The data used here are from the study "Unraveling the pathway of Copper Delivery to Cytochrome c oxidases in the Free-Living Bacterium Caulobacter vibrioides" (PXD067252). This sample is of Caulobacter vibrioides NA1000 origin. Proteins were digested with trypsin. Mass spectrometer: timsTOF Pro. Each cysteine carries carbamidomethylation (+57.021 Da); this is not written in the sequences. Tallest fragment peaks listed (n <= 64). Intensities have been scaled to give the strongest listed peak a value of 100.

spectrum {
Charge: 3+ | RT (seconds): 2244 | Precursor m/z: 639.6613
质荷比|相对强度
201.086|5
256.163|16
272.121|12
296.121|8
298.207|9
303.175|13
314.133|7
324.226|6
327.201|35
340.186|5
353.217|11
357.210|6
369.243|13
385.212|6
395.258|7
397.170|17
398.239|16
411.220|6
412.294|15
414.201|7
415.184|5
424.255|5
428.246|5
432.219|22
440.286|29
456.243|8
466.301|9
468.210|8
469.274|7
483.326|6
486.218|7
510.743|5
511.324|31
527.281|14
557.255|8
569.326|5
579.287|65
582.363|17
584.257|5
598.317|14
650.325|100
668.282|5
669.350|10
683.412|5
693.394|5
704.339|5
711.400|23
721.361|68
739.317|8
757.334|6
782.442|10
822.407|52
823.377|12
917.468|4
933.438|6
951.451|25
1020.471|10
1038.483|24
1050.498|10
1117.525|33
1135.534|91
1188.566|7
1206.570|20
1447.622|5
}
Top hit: AALALAAEAPSETAAFEQR
Posterior probability: 99%
Error: -1.0 ppm
Share of listed intensity explained: 74%
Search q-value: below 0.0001
From protein: Thioredoxin (CCNA_00109, A0A0H3C5Z7)
Residues: 204-222
Protein's organism: Caulobacter vibrioides
Precursor neutral mass: 1915.962 Da
Peak labels: y2 303.18, y3 432.22, y4 579.29, y5 650.33, y6 721.36, y7 822.41, y8 951.45, y9 1038.48, y10 1135.53, y11 1206.57, b3 256.16, b4 327.20, b5 440.29, b6 511.32, b7 582.36, b8 711.40, b9 782.44, y6-17 704.34, y8-18 933.44, y9-18 1020.47, y9-18^2 510.74, y10-18 1117.53, y11-18 1188.57, b8-18 693.39, a6 483.33, a8 683.41, internal AE 201.09, internal PSE-18 296.12, internal PSE 314.13, internal PSET 415.18, internal PSETA 486.22, internal PSETAA 557.26